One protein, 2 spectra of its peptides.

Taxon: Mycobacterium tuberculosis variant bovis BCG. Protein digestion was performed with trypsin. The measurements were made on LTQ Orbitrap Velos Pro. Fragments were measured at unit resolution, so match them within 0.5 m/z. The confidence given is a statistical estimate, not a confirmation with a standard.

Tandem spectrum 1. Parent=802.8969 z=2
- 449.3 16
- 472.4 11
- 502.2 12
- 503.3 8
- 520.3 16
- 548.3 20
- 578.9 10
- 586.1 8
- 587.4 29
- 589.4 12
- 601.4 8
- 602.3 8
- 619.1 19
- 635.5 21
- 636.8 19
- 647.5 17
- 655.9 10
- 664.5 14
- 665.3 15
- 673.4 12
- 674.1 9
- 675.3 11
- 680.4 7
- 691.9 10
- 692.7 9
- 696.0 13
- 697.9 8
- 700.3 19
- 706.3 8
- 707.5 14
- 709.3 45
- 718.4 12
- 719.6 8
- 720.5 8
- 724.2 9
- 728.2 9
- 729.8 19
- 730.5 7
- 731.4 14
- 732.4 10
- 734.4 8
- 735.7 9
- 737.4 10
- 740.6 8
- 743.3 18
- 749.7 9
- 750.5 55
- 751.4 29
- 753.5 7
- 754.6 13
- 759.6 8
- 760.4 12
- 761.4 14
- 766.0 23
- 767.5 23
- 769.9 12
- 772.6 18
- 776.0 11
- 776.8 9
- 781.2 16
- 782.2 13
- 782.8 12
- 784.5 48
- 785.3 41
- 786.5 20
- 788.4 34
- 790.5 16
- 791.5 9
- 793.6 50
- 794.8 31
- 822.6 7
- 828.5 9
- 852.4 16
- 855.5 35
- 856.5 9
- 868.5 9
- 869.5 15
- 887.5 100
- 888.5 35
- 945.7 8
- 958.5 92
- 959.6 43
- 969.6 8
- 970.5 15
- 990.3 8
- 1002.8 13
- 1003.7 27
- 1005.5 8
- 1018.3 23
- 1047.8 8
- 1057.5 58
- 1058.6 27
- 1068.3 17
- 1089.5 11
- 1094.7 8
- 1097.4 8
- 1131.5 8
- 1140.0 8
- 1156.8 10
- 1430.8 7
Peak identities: 449.3 = b4 | 520.3 = a5 | 548.3 = b5 | 578.9 = y10++ | 587.4 = y5 | 680.4 = b12++ | 718.4 = b7 | 750.5 = y6 | 751.4 = y6 isotope | 793.6 = p-H2O++ | 855.5 = b8 | 856.5 = b8 isotope | 887.5 = y7 | 888.5 = y7 isotope | 958.5 = y8 | 959.6 = y8 isotope | 1057.5 = y9 | 1058.6 = y9 isotope | 1156.8 = y10 | 1430.8 = b13
Possible peptides:
#1 FGEDVVAHYLNNAR - very strong

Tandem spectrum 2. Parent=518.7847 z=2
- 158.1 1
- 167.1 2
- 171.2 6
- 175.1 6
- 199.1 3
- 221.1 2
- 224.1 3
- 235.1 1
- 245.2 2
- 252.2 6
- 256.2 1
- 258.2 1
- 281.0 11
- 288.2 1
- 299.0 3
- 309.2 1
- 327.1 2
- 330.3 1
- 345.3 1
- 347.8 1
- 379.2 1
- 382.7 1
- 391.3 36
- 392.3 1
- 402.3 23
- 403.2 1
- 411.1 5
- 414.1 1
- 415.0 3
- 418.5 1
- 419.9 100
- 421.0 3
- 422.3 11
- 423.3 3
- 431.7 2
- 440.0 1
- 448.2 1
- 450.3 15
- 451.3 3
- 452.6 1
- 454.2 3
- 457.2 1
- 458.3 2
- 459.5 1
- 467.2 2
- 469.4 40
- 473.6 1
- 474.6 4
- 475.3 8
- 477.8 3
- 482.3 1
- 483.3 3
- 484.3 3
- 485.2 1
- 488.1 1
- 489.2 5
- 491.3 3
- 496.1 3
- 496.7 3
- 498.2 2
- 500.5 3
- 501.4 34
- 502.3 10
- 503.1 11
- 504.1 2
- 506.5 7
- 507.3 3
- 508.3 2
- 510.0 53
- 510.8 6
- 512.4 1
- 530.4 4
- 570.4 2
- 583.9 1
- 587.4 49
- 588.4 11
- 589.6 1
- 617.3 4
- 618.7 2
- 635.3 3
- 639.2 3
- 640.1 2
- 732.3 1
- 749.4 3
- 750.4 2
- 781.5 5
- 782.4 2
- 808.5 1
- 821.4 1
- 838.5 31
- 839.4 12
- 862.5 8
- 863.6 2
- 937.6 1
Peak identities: 171.2 = a2 | 175.1 = y1 | 391.3 = y6++ | 402.3 = y3 | 403.2 = y3 isotope | 419.9 = y7++ | 422.3 = a4 | 450.3 = b4 | 451.3 = b4 isotope | 469.4 = y8++ | 489.2 = b5-H2O | 507.3 = b5 | 510.0 = p-H2O++ | 530.4 = y4 | 587.4 = y5 | 588.4 = y5 isotope | 617.3 = b6-H2O | 635.3 = b6 | 749.4 = b7 | 781.5 = y6 | 782.4 = y6 isotope | 838.5 = y7 | 839.4 = y7 isotope | 862.5 = b8 | 863.6 = b8 isotope
Possible peptides:
#1 VVGH[+57.0215]GQNIR - strong

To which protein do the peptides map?
Glutamine synthetase (glnA4, A0A045IFV7).

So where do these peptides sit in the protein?
VVGHGQNIR (343-351), FGEDVVAHYLNNAR (422-435).

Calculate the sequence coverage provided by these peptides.
Sequence coverage: 23/457 residues, 5%.